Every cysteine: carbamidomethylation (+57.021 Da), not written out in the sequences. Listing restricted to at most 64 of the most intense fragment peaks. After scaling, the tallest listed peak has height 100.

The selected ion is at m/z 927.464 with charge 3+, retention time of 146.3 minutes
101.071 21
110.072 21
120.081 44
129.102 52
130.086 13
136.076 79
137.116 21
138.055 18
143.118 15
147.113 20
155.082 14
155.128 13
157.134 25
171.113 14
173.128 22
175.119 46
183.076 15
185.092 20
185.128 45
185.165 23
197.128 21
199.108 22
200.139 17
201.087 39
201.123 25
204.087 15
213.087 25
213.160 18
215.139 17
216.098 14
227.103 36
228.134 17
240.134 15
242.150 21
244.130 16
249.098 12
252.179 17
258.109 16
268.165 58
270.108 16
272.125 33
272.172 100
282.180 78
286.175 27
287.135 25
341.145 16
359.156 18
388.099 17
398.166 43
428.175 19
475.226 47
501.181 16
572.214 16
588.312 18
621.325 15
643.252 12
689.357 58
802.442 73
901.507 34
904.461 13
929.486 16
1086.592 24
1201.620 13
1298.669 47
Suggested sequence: TVASSSSLEKSYELPDGQVITIGNER (90%)
Elemental formula: C118H194N32O45
Calculated monoisotopic mass: 2779.3876 Da
Share of listed intensity explained: 34%
Protein: POTE ankyrin domain family member F (POTEF, A5A3E0)
Precursor neutral mass: 2779.370 Da
Residues whose order the peaks leave open: T1-V2, A3-L14, G17-Q18, G23-E25
What each peak is:
136.08: immonium Y
802.44: y7+
689.36: y6+
1298.67: y12+
475.23: y4+
175.12: y1+
398.17: int(PDGQ)
901.51: y8+
201.12: b2+
287.14: y2-NH3+
1086.59: y10+
173.13: a2+
101.07: immonium Q
588.31: y5+
270.11: int(PDG)
1201.62: y11+

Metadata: organism=Homo sapiens. Method used for fragmentation: HCD.